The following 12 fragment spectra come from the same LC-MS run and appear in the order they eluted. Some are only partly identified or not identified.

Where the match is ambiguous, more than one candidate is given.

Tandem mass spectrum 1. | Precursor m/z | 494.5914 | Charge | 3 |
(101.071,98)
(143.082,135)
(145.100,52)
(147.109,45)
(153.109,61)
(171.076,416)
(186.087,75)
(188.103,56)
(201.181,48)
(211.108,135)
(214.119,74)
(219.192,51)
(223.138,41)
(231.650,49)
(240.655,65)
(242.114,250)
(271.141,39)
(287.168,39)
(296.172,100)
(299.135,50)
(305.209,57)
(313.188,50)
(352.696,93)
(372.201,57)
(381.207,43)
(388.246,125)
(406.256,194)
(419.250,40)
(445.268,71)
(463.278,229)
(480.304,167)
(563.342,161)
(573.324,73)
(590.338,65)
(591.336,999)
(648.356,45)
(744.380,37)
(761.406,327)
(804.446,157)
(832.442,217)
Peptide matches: unassigned

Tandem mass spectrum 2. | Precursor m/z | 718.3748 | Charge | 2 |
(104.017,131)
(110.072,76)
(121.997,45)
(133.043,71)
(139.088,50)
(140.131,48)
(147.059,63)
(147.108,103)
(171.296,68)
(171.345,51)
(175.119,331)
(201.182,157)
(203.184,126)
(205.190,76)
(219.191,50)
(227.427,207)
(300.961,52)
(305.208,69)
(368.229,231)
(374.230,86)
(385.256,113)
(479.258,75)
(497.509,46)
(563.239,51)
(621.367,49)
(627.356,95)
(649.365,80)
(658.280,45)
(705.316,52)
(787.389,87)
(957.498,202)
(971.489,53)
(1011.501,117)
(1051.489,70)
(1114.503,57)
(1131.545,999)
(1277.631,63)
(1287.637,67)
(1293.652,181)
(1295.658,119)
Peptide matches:
* [iTRAQ8plex]-C[Propionamide]GLC[Carbamidomethyl]NQPIR (0.90)
Calculated monoisotopic mass: 1434.7378 Da | Cleavages seen: 5 of 8 | Stretches of unproven order: G2-L3, N5-Q6, P7-I8
Fragment annotation:
* 133.043 = imm(C(cam))
* 175.119 = y1
* 368.229 = y3-NH3
* 385.256 = y3
* 479.258 = b1
* 621.367 = a3
* 627.356 = y5
* 649.365 = b3
* 787.389 = y6
* 957.498 = y8
* 1051.489 = b6

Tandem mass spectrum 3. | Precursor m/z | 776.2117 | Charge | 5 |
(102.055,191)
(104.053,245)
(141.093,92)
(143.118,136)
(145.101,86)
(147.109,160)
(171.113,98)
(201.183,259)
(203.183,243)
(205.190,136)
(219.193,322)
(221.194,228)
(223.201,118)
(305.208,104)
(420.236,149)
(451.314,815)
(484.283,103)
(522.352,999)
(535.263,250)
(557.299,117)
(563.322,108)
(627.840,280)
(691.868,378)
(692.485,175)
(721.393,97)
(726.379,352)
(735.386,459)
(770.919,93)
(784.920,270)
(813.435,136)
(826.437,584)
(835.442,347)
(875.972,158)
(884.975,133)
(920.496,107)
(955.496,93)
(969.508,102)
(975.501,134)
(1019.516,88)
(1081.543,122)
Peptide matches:
* [iTRAQ8plex]-DDK[iTRAQ8plex]GTEQSVTVAQDEGIRPSTTMEGLAK[iTRAQ8plex] with an M+1 precursor (0.85)
* [iTRAQ8plex]-DDK[iTRAQ8plex]GTEQSVTVAQ[Deamidated]DEGIRPSTTMEGLAK[iTRAQ8plex] (0.10)
Deamidation and a 13C precursor both add about 1 Da.
Calculated monoisotopic mass: 3875.0350 Da | Cleavages seen: 14 of 27 | Stretches of unproven order: G4-T5, Q13-T22, M23-L26
Fragment annotation, taking the likeliest candidate:
* 102.055 = imm(E)
* 104.053 = imm(M)
* 143.118 = int VA-CO
* 171.113 = int VA
* 305.208 = whole tag
* 420.236 = b1
* 451.314 = y1
* 484.283 = b3^2+
* 522.352 = y2
* 535.263 = b2
* 563.322 = b5^2+
* 627.840 = b6^2+
* 691.868 = b7^2+
* 726.379 = b8-H2O^2+
* 735.386 = b8^2+
* 784.920 = b9^2+
* 826.437 = b10-H2O^2+
* 835.442 = b10^2+
* 875.972 = b11-H2O^2+
* 884.975 = b11^2+
* 920.496 = b12^2+
* 975.501 = b22^3+

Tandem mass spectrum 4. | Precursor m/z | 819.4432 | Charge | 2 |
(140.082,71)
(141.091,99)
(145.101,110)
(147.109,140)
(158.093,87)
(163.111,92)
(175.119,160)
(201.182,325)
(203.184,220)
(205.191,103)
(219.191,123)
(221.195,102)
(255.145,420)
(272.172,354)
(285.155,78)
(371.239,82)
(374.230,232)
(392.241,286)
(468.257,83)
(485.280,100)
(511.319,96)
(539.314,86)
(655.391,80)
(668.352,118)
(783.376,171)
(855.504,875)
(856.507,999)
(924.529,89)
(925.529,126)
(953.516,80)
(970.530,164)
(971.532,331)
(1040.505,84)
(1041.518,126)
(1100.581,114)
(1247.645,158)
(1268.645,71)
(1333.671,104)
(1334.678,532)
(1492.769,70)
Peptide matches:
* [iTRAQ8plex]-SFEN[Deamidated]SLGINVPR (0.99)
Calculated monoisotopic mass: 1636.8727 Da | Cleavages seen: 10 of 11 | Stretches of unproven order: S5-L6
Fragment annotation:
* 158.093 = y1-NH3
* 175.119 = y1
* 255.145 = y2-NH3
* 272.172 = y2
* 285.155 = int GIN
* 371.239 = y3
* 392.241 = b1
* 468.257 = y4-NH3
* 485.280 = y4
* 511.319 = a2
* 539.314 = b2
* 655.391 = y6
* 668.352 = b3
* 783.376 = b4
* 855.504 = y8
* 953.516 = y9-NH3
* 970.530 = y9
* 1040.505 = b7

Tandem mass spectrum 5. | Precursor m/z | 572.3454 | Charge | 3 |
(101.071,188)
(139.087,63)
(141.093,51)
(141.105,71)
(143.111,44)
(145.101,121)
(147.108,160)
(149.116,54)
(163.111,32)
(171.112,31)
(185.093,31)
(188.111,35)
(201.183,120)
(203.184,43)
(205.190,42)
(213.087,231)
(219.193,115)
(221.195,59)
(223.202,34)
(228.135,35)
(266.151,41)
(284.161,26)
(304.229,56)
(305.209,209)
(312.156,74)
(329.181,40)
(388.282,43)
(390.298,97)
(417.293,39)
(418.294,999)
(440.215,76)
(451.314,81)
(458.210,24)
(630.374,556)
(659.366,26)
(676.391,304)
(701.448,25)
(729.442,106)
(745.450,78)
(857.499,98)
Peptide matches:
* [iTRAQ8plex]-LPDVQLPT[Dehydrated]NK[iTRAQ8plex] (0.85)
Calculated monoisotopic mass: 1714.0239 Da | Cleavages seen: 6 of 9 | Stretches of unproven order: P2-D3, P7-N9
Fragment annotation:
* 101.071 = imm(Q)
* 185.093 = int PD-CO
* 213.087 = int PD
* 228.135 = int VQ
* 305.209 = whole tag
* 312.156 = int PDV
* 390.298 = a1
* 418.294 = b1
* 440.215 = int PDVQ
* 451.314 = y1
* 630.374 = b3
* 701.448 = a4
* 729.442 = b4
* 745.450 = y4
* 857.499 = b5

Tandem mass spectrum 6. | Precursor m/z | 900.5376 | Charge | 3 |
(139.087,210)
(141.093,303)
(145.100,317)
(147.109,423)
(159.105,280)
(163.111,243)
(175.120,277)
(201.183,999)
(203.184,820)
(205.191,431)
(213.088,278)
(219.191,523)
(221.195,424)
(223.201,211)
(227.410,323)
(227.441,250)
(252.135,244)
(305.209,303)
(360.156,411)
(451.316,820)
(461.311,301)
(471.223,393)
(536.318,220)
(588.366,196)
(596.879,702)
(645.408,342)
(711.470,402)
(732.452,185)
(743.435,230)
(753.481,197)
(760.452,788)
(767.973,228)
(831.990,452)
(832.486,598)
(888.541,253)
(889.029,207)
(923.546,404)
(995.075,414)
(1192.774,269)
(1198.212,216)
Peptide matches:
* [iTRAQ8plex]-RGIEK[iTRAQ8plex]PPFELPDFIK[iTRAQ8plex] with an M+1 precursor (0.99)
Calculated monoisotopic mass: 2697.5986 Da | Cleavages seen: 8 of 14 | Stretches of unproven order: G2-E4, P7-E9, P11-D12, F13-I14
Fragment annotation:
* 305.209 = whole tag
* 360.156 = int PDF
* 451.316 = y1
* 461.311 = b1
* 471.223 = int PPFE
* 588.366 = b5-NH3^2+
* 596.879 = b5^2+
* 645.408 = b6^2+
* 711.470 = y3
* 732.452 = int GIEK[iTRAQ8plex]
* 743.435 = b4-NH3
* 760.452 = b4
* 831.990 = b9^2+
* 832.486 = b9^2+ 13C
* 888.541 = b10^2+
* 923.546 = y5
* 1192.774 = b5

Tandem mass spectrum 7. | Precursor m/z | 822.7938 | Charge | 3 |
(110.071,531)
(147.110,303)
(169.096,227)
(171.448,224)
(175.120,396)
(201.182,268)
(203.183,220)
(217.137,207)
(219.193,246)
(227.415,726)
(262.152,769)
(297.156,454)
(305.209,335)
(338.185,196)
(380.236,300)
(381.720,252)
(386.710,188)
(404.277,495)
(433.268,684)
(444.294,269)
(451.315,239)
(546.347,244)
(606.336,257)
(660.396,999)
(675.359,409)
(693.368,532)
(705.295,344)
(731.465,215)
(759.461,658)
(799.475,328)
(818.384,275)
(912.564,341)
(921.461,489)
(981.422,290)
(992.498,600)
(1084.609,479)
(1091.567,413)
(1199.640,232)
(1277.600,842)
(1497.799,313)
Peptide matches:
* [iTRAQ8plex]-QLNVPIPGGSN[Deamidated]GDIQQVGVIR (0.80)
* [iTRAQ8plex]-QLNVPIPGGSNGDIQQVGVIR with an M+1 precursor (0.05)
Deamidation and a 13C precursor both add about 1 Da.
Fragment annotation, taking the likeliest candidate:
* 175.120 = y1
* 433.268 = b1
* 444.294 = y4
* 546.347 = b2
* 660.396 = b3
* 731.465 = a4
* 759.461 = b4
* 799.475 = y7
* 912.564 = y8
* 1084.609 = y10
* 1199.640 = y11

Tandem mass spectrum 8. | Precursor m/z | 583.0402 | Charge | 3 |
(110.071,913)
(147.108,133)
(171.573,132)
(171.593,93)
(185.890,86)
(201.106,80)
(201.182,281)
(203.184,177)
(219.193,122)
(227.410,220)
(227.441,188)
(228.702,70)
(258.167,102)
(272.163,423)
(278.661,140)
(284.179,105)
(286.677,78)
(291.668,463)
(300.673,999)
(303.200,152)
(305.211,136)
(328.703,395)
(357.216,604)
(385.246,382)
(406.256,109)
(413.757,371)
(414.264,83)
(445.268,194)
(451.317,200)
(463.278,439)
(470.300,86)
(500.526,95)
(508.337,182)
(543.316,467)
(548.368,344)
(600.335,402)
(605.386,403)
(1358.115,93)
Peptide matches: none found

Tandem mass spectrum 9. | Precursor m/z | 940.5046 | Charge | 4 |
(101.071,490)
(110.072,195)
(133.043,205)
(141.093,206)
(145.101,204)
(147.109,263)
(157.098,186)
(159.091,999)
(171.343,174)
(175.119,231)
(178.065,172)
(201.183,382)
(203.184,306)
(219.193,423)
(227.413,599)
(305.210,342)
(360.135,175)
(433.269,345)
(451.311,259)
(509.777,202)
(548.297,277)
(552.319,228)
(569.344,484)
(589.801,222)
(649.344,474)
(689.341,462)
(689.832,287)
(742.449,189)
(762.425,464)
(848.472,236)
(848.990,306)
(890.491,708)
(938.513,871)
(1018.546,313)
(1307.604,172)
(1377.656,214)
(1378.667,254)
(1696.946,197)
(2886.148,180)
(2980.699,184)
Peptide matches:
* [iTRAQ8plex]-QDTLQQC[Carbamidomethyl]QAWLSAVQPDLK[iTRAQ8plex]PSANPPLSR with an M+2 precursor (0.85)
Calculated monoisotopic mass: 3755.9879 Da | Cleavages seen: 12 of 27 | Stretches of unproven order: C7-A9, W10-Q15, P16-D17, L18-K19, P20-N23, P24-S27
Fragment annotation:
* 101.071 = imm(Q)
* 133.043 = imm(C(cam))
* 159.091 = imm(W)
* 175.119 = y1
* 305.210 = whole tag
* 360.135 = int C[Carbamidomethyl]QA
* 433.269 = b1
* 548.297 = b2
* 552.319 = y5-NH3
* 569.344 = y5
* 649.344 = b3
* 742.449 = y11^2+
* 762.425 = b4
* 848.472 = y13^2+
* 890.491 = b5
* 938.513 = y9
* 1018.546 = b6
* 1377.656 = b9
* 1378.667 = b9 13C

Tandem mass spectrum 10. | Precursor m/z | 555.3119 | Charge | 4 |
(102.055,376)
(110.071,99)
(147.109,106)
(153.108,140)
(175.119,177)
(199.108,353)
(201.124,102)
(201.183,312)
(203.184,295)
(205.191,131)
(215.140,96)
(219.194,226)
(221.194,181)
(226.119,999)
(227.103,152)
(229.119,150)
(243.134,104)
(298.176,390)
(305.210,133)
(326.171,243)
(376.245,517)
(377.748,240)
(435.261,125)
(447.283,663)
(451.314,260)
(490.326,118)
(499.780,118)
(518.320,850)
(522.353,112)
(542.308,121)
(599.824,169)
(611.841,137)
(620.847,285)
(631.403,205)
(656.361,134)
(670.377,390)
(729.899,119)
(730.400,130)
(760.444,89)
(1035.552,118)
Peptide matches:
* [iTRAQ8plex]-AAALEFLN[Deamidated]RFEEAK[iTRAQ8plex] (0.98)
Calculated monoisotopic mass: 2217.2255 Da | Cleavages seen: 10 of 13 | Stretches of unproven order: R9-E12
Fragment annotation:
* 102.055 = imm(E)
* 305.210 = whole tag
* 376.245 = b1
* 447.283 = b2
* 451.314 = y1
* 490.326 = a3
* 518.320 = b3
* 522.353 = y2
* 542.308 = y6^2+
* 599.824 = y7^2+
* 631.403 = b4
* 656.361 = y8^2+
* 729.899 = y9^2+
* 730.400 = y9^2+ 13C
* 760.444 = b5

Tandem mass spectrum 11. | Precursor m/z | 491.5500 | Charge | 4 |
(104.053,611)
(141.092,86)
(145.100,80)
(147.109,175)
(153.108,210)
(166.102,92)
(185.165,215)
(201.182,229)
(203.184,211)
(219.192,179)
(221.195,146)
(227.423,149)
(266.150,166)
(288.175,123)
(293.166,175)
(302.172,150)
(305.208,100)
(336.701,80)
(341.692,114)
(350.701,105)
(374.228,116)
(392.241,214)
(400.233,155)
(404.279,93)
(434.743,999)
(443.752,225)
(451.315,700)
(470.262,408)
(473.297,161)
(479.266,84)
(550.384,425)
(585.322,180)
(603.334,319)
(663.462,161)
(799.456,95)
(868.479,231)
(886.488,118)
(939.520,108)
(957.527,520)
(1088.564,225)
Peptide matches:
* [iTRAQ8plex]-QT[Dehydrated]SPVSAMLVLVK[iTRAQ8plex] (0.50)
* [iTRAQ8plex]-QTS[Dehydrated]PVSAMLVLVK[iTRAQ8plex] (0.35)
Same sequence; the site is what is uncertain.
Fragment annotation, taking the likeliest candidate:
* 104.053 = imm(M)
* 305.208 = whole tag
* 451.315 = y1
* 550.384 = y2
* 585.322 = b3-H2O
* 603.334 = b3
* 663.462 = y3
* 799.456 = b5
* 868.479 = b6-H2O
* 886.488 = b6
* 939.520 = b7-H2O
* 957.527 = b7
* 1088.564 = b8

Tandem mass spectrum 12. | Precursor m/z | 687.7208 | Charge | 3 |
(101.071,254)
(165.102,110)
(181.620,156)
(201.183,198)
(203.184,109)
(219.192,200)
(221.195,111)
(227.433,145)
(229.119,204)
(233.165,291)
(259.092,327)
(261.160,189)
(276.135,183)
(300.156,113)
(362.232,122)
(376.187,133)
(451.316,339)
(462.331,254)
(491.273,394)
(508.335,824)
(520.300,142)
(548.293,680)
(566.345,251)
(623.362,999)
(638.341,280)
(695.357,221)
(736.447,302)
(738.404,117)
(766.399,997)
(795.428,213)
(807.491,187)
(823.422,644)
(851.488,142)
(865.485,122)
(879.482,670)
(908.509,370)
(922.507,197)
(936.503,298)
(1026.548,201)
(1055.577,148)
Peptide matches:
* [iTRAQ8plex]-GEFQLFLDALD[Carbamidomethyl]K[iTRAQ8plex] (0.75)
Fragment annotation:
* 101.071 = imm(Q)
* 300.156 = int LDA
* 362.232 = b1
* 376.187 = int FLD
* 451.316 = y1
* 491.273 = b2
* 623.362 = y2
* 638.341 = b3
* 736.447 = y3
* 738.404 = a4
* 766.399 = b4
* 851.488 = a5
* 879.482 = b5
* 922.507 = y5
* 1026.548 = b6

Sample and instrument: The sample was sourced from Capra hircus. Conditions of this sample: strain: Anhui white goat; material: ovary; itraq mix: prepubertal and pubertal ovaries. The protein sample was treated with trypsin for digestion. Instrument: Q Exactive HF.